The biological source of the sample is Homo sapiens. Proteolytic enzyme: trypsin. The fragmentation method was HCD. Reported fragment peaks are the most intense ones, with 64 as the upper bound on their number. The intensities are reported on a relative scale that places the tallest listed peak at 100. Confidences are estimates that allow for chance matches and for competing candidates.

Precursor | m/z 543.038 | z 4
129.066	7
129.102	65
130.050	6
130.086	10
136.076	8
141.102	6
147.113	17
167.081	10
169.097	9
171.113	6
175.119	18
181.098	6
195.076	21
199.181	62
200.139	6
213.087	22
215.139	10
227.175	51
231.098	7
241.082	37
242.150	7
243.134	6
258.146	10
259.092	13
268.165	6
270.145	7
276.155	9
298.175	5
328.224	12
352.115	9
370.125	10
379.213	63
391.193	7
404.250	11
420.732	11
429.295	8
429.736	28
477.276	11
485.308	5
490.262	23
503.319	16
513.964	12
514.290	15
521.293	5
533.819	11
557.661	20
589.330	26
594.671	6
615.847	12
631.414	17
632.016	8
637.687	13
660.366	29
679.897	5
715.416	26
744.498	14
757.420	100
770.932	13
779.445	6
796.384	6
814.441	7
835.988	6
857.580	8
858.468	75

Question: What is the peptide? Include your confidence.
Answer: [Gln->pyro-Glu]-QEEELQAKDEELLKVKEK [99%]

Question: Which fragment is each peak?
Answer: 147.113 (y1) | 276.155 (y2) | 404.250 (y3) | 503.319 (y4) | 631.414 (y5) | 744.498 (y6) | 857.580 (y7) | 429.295 (y7(2+)) | 615.847 (y10(2+)) | 679.897 (y11(2+)) | 715.416 (y12(2+)) | 477.276 (y12(3+)) | 779.445 (y13(2+)) | 835.988 (y14(2+)) | 557.661 (y14(3+)) | 241.082 (b2) | 370.125 (b3) | 129.102 (y1-H2O) | 130.086 (y1-NH3) | 258.146 (y2-H2O) | 485.308 (y4-H2O) | 770.932 (y13-NH3(2+)) | 352.115 (b3-H2O) | 213.087 (a2)

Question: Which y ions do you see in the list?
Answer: y1, y2, y3, y4, y5, y6, y7, y10, y11, y12, y13 and y14.